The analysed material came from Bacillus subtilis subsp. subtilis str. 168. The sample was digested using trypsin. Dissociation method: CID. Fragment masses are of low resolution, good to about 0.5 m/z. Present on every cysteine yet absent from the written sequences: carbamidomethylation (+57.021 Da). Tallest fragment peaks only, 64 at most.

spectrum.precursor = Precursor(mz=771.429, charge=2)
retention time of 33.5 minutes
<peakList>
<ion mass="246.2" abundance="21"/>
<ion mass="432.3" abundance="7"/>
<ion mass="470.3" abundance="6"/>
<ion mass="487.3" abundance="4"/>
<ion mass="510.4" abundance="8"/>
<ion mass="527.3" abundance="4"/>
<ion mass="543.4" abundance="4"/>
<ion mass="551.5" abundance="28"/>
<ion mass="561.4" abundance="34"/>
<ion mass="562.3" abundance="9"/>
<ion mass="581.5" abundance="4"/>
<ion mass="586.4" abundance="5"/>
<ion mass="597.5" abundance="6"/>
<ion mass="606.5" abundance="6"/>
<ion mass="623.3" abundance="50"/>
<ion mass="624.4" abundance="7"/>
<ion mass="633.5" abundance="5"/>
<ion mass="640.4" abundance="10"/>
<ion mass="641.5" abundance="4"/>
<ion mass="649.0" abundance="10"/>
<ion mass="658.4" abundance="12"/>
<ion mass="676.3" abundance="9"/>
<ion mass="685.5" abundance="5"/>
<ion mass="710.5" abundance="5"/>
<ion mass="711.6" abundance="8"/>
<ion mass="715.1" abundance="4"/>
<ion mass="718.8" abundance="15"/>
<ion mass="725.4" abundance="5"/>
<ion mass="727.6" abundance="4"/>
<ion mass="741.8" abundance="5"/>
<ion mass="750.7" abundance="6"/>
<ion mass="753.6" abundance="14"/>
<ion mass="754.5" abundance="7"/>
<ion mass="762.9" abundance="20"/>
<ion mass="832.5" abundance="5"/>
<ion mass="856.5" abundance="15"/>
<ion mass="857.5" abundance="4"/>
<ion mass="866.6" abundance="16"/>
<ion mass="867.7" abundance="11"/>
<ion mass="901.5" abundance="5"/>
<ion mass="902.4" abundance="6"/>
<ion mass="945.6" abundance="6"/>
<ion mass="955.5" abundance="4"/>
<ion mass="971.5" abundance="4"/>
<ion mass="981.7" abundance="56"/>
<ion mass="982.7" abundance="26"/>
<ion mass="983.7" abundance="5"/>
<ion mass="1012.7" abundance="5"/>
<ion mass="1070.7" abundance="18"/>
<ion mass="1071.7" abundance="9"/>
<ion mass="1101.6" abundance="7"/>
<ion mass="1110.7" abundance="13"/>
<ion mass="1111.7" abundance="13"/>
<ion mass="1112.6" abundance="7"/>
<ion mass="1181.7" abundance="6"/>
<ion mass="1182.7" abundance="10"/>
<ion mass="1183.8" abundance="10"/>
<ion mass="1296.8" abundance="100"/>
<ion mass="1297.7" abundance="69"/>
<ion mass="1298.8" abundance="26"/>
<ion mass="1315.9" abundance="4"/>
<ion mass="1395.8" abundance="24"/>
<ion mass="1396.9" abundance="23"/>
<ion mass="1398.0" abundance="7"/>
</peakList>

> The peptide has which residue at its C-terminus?
Lysine (K).

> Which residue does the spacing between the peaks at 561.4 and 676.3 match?
Measured gap 114.9 versus residue mass 115.0: a match to aspartate (D).

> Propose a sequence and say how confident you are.
IIVDRLGVDEADVK 0.99

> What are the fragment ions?
y2+ 246.2, y4+ 432.3, y5-H2O+ 543.4, y10++ 551.5, y5+ 561.4, y5+ iso1 562.3, b5+ 597.5, b12++ 649.0, y6-H2O+ or y12++ 658.4, y6+ 676.3, b6+ 710.5, y13++ 715.1, y8+ 832.5, b8+ 866.6, b8+ iso1 867.7, y9+ 945.6, b9+ 981.7, b9+ iso1 982.7, y10+ 1101.6, b10+ 1110.7, b11+ 1181.7, b12+ 1296.8, b12+ iso1 1297.7, y12+ 1315.9, b13+ 1395.8, b13+ iso1 1396.9

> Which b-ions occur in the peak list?
b5, b6, b8, b9, b10, b11, b12 and b13.